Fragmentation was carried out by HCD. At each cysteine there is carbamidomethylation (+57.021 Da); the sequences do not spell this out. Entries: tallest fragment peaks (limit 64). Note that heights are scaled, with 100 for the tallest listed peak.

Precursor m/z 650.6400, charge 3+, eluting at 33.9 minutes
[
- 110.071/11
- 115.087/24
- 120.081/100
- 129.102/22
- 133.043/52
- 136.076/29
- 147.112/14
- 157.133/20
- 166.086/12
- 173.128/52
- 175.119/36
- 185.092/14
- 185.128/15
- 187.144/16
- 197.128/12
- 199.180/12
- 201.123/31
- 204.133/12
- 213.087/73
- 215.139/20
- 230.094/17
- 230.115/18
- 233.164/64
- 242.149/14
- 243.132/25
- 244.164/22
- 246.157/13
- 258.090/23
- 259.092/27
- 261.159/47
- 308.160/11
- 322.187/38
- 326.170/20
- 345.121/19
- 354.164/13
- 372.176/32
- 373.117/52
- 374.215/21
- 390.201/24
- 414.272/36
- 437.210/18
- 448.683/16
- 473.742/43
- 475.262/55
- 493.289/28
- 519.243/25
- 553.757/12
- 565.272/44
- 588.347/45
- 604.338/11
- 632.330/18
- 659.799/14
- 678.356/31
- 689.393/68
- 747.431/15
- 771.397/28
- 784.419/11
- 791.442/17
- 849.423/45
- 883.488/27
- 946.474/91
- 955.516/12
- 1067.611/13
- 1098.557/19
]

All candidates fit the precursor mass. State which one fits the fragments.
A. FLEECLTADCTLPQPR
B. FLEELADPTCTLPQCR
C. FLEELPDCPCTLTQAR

C
Series b and y, matched ions: 4 for A, 6 for B and 15 for C.

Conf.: confident, 99%
Matched peaks: 120.081: immonium F, 133.043: immonium C(cam), 175.119: y1, 233.164: a2, 246.157: y2, 261.159: b2, 326.170: int. LPD, 354.164: int. LEE-18, 372.176: int. LEE, 373.117: int. PDC, 374.215: y3, 390.201: b3, 473.742: y8^2, 475.262: y4, 519.243: b4, 553.757: y9^2, 588.347: y5, 632.330: b5, 659.799: y11^2, 689.393: y6, 849.423: y7, 946.474: y8